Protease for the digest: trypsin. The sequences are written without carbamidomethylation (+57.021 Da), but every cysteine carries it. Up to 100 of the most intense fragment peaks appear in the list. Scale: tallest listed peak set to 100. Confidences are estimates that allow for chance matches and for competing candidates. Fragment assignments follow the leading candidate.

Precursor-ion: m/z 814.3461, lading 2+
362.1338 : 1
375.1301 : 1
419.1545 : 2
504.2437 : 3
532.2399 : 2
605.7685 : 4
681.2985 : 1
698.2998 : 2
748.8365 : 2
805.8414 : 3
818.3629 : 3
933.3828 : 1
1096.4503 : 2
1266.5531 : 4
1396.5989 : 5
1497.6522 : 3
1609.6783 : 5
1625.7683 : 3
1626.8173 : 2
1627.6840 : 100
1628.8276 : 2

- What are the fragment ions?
  681.2985 y5; 818.3629 y6 +H; 933.3828 y7 +D; 1096.4503 y8 +Y; 1266.5531 y10 +GI; 698.2998 y11^2 +E; 748.8365 y12^2 +T; 362.1338 b3 +MTE; 419.1545 b4 +G; 532.2399 b5 +I; 504.2437 a5; 805.8414 precursor-NH3^2; 1627.6840 precursor

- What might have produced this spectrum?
  MTEGIYDHEEFEK
Match probability: 0.99